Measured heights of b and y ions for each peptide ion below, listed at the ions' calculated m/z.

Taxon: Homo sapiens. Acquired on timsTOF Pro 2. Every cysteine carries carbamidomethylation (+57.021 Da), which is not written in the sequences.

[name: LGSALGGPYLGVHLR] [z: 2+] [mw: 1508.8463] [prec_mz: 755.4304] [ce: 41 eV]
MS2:
258.145 <386> [b3]
288.203 <622> [y2]
329.182 <358> [b4]
425.262 <641> [y3]
442.266 <226> [b5]
499.287 <236> [b6]
524.330 <254> [y4]
556.309 <339> [b7]
581.352 <999> [y5]
653.362 <217> [b8]
694.436 <198> [y6]
857.499 <349> [y7]
929.509 <236> [b10]
954.552 <207> [y8]
986.531 <141> [b11]
1011.573 <584> [y9]
1068.595 <811> [y10]
1181.679 <122> [y11]
1339.748 <207> [y13]
END

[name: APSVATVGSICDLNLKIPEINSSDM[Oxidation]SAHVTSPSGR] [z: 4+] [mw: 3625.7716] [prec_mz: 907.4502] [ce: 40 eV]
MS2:
256.129 <999> [b3]
355.198 <303> [b4]
420.720 <711> [y8++]
527.282 <212> [b6]
604.305 <182> [y6]
683.372 <999> [b8]
774.839 <560> [y15++]
911.469 <409> [y9]
944.429 <651> [y18++]
1292.637 <166> [y24++]
1434.628 <818> [y14]
END

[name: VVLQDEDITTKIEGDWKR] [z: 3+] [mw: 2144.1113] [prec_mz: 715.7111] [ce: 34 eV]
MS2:
199.144 <676> [b2]
312.228 <732> [b3]
489.293 <591> [y3]
555.314 <155> [b5]
617.333 <830> [y10++]
661.342 <535> [y5]
731.388 <492> [y12++]
742.896 <324> [b13++]
790.384 <746> [y6]
795.910 <774> [y13++]
853.423 <999> [y14++]
903.468 <324> [y7]
917.453 <408> [y15++]
973.995 <605> [y16++]
1023.529 <943> [y17++]
1031.563 <324> [y8]
1132.611 <886> [y9]
1233.659 <155> [y10]
1346.743 <155> [y11]
END

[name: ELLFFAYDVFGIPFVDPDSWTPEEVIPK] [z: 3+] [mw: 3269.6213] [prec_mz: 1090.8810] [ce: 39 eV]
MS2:
244.166 <375> [y2]
503.286 <232> [b4]
699.351 <874> [y12++]
721.392 <642> [b6]
756.864 <464> [y13++]
806.399 <178> [y14++]
811.456 <196> [y7]
928.459 <874> [y16++]
985.001 <999> [y17++]
999.482 <892> [b8]
1013.512 <910> [y18++]
1245.619 <464> [b10]
1302.641 <392> [b11]
1415.725 <945> [b12]
1512.722 <232> [y13]
1512.777 <535> [b13]
END